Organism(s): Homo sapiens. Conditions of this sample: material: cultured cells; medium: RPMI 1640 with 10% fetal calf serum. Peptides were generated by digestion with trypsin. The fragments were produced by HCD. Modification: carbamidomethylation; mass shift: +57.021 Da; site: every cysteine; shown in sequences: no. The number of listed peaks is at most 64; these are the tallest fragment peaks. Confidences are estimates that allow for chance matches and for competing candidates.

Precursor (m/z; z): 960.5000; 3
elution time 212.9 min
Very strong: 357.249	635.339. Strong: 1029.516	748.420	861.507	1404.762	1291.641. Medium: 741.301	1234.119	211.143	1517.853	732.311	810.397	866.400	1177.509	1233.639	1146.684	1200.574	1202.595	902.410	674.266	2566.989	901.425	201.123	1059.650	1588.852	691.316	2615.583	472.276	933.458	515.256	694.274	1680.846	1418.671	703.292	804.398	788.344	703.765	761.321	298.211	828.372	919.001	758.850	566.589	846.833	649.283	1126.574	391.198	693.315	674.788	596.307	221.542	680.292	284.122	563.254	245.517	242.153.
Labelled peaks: 357.249 -> y3; 472.276 -> y4; 635.339 -> y5; 748.420 -> y6; 861.507 -> y7; 1059.650 -> y9; 1146.684 -> y10; 1404.762 -> y12; 1517.853 -> y13; 1588.852 -> y14; 1126.574 -> y19++; 1234.119 -> y21++; 1291.641 -> y22++; 298.211 -> b3; 919.001 -> y16-H2O++; 902.410 -> b16-NH3++; 211.143 -> int PI
Best candidate: ALLDSQFSYQ(+0.98)HAIEESVVLIYDPIK (85%) / ALLDSQFSYQHAIEESVVLIYDPIK selected as M+1 (10%) / ALLDSQ(+0.98)FSYQHAIEESVVLIYDPIK (5%)
Modified residues: deamidation on Q10; Calculated mass: 2878.4640 Da; Mass error: +4.9 ppm; Explained intensity: 47%; Species: Homo sapiens; Measured neutral mass: 2878.478 Da; Residues whose order the peaks leave open: A1-L3, S5-Q6, F7-H11, P23-K25